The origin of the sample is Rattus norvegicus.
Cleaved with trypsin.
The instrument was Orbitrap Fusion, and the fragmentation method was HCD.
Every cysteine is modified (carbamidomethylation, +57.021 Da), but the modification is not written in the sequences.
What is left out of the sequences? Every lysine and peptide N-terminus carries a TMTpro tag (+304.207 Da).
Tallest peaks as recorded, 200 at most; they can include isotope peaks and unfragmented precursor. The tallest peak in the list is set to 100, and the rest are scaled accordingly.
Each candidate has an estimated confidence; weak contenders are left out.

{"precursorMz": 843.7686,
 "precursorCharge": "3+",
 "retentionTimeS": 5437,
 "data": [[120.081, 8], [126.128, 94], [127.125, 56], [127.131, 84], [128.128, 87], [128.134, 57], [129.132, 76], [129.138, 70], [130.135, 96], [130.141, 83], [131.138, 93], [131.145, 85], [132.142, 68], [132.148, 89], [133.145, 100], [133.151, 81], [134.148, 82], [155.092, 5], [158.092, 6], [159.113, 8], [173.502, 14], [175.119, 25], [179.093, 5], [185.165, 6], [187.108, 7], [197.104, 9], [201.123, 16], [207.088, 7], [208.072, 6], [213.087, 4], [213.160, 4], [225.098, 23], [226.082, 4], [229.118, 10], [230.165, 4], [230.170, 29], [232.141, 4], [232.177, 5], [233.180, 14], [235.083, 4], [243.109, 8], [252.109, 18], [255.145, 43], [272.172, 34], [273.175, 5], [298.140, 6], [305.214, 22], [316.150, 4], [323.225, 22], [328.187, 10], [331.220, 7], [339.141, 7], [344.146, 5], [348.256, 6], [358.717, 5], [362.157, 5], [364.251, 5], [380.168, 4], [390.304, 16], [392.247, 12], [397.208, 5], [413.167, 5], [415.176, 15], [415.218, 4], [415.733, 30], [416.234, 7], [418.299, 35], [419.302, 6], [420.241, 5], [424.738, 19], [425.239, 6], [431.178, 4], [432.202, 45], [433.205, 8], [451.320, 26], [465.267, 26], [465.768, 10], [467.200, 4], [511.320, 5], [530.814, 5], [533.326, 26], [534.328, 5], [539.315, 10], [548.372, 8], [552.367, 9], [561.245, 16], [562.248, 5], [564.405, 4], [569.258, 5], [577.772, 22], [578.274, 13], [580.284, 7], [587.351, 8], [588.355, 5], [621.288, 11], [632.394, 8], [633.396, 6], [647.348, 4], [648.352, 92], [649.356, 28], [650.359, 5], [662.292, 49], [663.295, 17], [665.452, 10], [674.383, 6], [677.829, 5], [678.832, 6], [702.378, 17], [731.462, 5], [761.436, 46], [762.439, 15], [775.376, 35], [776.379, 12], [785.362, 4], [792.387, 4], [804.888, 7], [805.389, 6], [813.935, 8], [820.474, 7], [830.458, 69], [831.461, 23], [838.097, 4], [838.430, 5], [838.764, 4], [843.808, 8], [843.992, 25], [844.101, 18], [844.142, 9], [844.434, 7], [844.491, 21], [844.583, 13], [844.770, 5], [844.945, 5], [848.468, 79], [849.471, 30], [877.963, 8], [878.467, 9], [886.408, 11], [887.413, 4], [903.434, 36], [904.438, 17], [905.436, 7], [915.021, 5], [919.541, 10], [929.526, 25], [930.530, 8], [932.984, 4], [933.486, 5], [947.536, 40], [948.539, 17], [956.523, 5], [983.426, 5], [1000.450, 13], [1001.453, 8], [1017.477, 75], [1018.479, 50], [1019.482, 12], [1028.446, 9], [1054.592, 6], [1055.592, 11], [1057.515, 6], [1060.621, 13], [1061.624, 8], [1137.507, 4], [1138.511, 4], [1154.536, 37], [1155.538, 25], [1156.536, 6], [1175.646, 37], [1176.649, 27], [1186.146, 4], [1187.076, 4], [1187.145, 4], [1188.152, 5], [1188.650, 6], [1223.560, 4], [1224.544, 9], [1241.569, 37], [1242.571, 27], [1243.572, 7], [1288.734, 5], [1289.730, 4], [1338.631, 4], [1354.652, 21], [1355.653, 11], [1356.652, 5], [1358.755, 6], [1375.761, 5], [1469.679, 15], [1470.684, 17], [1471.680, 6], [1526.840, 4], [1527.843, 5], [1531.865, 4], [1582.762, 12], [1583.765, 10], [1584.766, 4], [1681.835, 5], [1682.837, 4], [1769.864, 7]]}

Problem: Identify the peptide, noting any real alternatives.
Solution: LDDLSVLDLSHNQLTECPR (very high, 99%)

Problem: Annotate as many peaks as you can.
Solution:
- reporter, 133.145
- reporter, 130.135
- reporter, 126.128
- reporter, 131.138
- b3, 648.352
- reporter, 132.148
- reporter, 128.128
- reporter, 131.145
- reporter, 127.131
- reporter, 130.141
- reporter, 134.148
- reporter, 133.151
- b5, 848.468
- reporter, 129.132
- y8, 1017.477
- reporter, 129.138
- b5-H2O, 830.458
- reporter, 132.142
- reporter, 128.134
- reporter, 127.125
- y8 isotope, 1018.479
- y5, 662.292
- b4, 761.436
- y3, 432.202
- y2-NH3, 255.145
- b6, 947.536
- y10, 1241.569
- y9, 1154.536
- b8, 1175.646
- y7, 903.434
- y6, 775.376
- b1, 418.299
- y2, 272.172
- b5 isotope, 849.471
- b3 isotope, 649.356
- y10 isotope, 1242.571
- b8 isotope, 1176.649
- b2, 533.326
- y9 isotope, 1155.538
- b6-H2O, 929.526
- y1, 175.119
- internal SH, 225.098
- b5-H2O isotope, 831.461
- intact tag, 305.214
- y9 2+, 577.772
- y11, 1354.652
- internal HN, 252.109
- b6 isotope, 948.539
- y7 isotope, 904.438
- y12 isotope, 1470.684
- y5 isotope, 663.295
- y4, 561.245
- internal LS, 201.123
- a1, 390.304
- y3-NH3, 415.176
- y12, 1469.679
- b4 isotope, 762.439
- y9 2+ isotope, 578.274
- y8-NH3, 1000.450
- b7, 1060.621
- y6 isotope, 776.379
- y13, 1582.762
- y8 2nd isotope, 1019.482
- y11 isotope, 1355.653
- y7-NH3, 886.408
- y10 2+, 621.288
- y13 isotope, 1583.765
- a6, 919.541
- internal DL, 229.118
- internal VLD, 328.187
- b13 2+ isotope, 878.467
- y10-NH3, 1224.544
- internal SH-CO, 197.104
- y8-NH3 isotope, 1001.453
- b13 2+, 877.963
- internal SV-CO, 159.113
- b6-H2O isotope, 930.530
- b12 2+, 813.935
- b7 isotope, 1061.624
- internal NQ, 243.109
- y3 isotope, 433.205
- internal SV, 187.108
- internal SHN, 339.141
- a5, 820.474
- y7 2nd isotope, 905.436
- internal SH-H2O, 207.088
- y10 2nd isotope, 1243.572
- y9 2nd isotope, 1156.536
- b1 isotope, 419.302
- y1-NH3, 158.092
- internal DLS-H2O, 298.140
- y12 2nd isotope, 1471.680
- internal VL-CO, 185.165
- y11 2+, 677.829
- b9, 1288.734
- b10, 1375.761
- y2 isotope, 273.175
- internal DDL, 344.146
- y4 isotope, 562.248
- y9-NH3 2+, 569.258
- precursor-NH3 3+ isotope, 838.430
- b3 2nd isotope, 650.359
- y14, 1681.835
- b2 isotope, 534.328
- y11 2nd isotope, 1356.652
- y10-H2O, 1223.560
- y9-NH3 isotope, 1138.511
- b9 isotope, 1289.730
- y9-NH3, 1137.507
- precursor-NH3 3+, 838.097
- internal VL, 213.160
- internal HNQ, 380.168
- internal DLSV, 415.218
- precursor-NH3 3+ 2nd isotope, 838.764
- y14 isotope, 1682.837
- y7-NH3 isotope, 887.413
- y13 2nd isotope, 1584.766
- internal DLS, 316.150
- internal SHNQ, 467.200
- internal DDLS, 431.178

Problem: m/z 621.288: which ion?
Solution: The peak at m/z 621.288 is assigned to y10 2+, which represents the last 10 residues (SHNQLTECPR), charge 2+.

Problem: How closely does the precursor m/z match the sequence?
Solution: m/z calculated: 843.7695. Resulting error: -1.0 ppm.